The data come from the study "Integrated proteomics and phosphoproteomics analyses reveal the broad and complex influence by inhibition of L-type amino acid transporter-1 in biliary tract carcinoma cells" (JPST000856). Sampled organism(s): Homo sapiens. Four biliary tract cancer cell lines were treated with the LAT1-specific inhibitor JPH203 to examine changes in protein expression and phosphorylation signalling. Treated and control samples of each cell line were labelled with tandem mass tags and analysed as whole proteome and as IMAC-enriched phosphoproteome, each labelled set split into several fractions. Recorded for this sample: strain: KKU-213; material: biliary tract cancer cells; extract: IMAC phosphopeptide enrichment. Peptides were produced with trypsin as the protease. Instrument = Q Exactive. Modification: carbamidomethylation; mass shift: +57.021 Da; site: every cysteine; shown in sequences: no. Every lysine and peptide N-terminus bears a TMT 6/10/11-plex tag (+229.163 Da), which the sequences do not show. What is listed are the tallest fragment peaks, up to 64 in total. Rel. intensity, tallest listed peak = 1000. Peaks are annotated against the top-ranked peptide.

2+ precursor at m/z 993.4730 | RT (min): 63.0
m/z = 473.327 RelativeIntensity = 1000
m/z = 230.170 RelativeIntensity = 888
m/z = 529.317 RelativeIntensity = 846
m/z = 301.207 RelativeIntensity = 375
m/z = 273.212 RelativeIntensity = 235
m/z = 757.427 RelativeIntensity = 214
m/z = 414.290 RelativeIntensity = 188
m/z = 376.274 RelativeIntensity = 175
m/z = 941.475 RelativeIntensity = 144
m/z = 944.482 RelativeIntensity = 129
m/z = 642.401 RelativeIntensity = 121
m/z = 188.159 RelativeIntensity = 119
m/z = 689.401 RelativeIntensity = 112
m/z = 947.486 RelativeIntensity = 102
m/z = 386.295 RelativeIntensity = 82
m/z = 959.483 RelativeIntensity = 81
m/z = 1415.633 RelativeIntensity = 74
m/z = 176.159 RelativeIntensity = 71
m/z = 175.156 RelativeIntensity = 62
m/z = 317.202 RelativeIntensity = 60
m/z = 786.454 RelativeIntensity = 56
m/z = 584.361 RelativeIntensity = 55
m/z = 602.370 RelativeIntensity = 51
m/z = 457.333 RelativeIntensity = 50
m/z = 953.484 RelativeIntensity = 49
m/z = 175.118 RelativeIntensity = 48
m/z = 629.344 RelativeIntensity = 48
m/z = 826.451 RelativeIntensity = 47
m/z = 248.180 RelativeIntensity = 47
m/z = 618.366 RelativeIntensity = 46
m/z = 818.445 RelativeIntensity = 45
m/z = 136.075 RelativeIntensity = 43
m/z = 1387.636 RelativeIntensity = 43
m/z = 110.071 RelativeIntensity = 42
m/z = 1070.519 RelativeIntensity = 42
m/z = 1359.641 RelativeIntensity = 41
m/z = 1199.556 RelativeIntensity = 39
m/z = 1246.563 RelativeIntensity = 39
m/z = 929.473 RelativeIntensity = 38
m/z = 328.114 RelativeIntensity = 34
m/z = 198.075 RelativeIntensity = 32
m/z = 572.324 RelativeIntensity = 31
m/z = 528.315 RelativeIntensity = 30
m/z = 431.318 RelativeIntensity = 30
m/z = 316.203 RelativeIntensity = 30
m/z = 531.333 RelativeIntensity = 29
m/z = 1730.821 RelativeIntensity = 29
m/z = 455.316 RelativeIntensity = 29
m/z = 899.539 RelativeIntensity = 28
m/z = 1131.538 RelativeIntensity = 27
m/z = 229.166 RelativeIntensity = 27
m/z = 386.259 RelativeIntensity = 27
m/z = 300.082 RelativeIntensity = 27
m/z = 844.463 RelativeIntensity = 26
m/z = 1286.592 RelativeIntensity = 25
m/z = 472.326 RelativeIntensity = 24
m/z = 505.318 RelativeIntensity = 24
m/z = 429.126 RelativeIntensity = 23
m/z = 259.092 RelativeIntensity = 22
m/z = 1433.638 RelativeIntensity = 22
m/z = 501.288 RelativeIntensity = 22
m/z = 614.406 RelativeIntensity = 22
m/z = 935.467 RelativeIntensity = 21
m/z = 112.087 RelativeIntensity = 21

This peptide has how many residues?
A total of 13 residues.

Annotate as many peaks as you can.
y1 = 376.274 | y2 = 473.327 | y3 = 602.370 | y4 = 689.401 | y5 = 818.445 | y6 = 947.486 | b1 = 301.207 | b2 = 414.290 | b3 = 529.317 | b4 = 642.401 | b5 = 757.427 | y2-H2O = 455.316 | y3-H2O = 584.361 | y6-H2O = 929.473 | y8-H3PO4 = 1131.538 | y9-H3PO4 = 1246.563 | y10-H3PO4 = 1359.641 | b6-H3PO4 = 826.451 | b7-H3PO4 = 941.475 | b8-H3PO4 = 1070.519 | b9-H3PO4 = 1199.556 | b10-H3PO4 = 1286.592 | b11-H3PO4 = 1415.633 | a1 = 273.212 | a2 = 386.295 | a4 = 614.406 | precursor-H3PO4++ = 944.482 | EE internal = 259.092 | cleaved tag = 230.170

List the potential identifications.
ALDIDS(ph)DEESEPK (high, 99%)

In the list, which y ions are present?
y1, y2, y3, y4, y5 and y6.

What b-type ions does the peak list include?
b1, b2, b3, b4 and b5.

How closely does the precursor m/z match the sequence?
Computed m/z 993.4715, giving +1.5 ppm error.

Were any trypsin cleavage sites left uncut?
No, none.